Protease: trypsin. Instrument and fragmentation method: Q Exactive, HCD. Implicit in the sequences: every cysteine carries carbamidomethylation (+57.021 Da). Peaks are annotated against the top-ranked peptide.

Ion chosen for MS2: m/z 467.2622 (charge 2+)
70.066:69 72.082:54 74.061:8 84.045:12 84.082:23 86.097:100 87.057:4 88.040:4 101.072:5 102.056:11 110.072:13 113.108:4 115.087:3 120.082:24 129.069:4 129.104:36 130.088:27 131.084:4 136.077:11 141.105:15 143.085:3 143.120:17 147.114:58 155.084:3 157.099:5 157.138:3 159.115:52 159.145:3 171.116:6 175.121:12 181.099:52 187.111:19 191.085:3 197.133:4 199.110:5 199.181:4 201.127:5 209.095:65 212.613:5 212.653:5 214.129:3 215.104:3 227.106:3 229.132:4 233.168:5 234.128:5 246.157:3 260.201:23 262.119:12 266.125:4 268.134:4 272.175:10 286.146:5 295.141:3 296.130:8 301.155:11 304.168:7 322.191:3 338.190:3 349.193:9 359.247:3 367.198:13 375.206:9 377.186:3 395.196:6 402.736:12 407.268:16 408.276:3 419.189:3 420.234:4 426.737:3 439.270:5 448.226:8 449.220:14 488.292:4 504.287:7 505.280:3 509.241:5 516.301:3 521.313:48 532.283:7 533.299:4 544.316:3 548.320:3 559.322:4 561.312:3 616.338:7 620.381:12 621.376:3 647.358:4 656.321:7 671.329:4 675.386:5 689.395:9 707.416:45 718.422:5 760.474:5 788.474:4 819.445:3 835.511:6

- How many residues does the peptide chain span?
  8 residues in total.

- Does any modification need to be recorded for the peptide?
  None to report.

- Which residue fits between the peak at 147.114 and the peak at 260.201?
  Observed 113.087, residue mass 113.084, matched to leucine or isoleucine (L/I).

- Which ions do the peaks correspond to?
  imm. L/I 86.10; imm. P 70.07; b2-H2O 209.10; y1 147.11; imm. V 72.08; internal-SV-CO 159.12; y4 521.31; y6 707.42; y1-H2O 129.10; y1-NH3 130.09; imm. F 120.08; imm. K-NH3 84.08; y2 260.20; internal-SV 187.11; y3 407.27; y5 620.38; imm. E-H2O 84.05; internal-NF 262.12; y7^2 402.74; a1 102.06; internal-SVN 301.16; y6-H2O 689.40; internal-NFL 375.21; b3-H2O 296.13; internal-SVNF 448.23; y4-NH3 504.29; b6-H2O 656.32; b4-H2O 395.20; internal-NF-CO 234.13; b5-H2O 509.24; a2 199.11; a3 286.15; imm. N 87.06; b2 227.11

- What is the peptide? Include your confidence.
  EPSVNFLK (almost certain)

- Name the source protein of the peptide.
  Vesicular integral-membrane protein VIP36 (LMAN2, Q12907), residues 293 to 300.

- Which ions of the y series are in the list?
  y1, y2, y3, y4, y5, y6 and y7.

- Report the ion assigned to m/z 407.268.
  For m/z 407.268, the assignment is y3: the last 3 residues (FLK), charge 1+.

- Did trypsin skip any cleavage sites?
  No, none.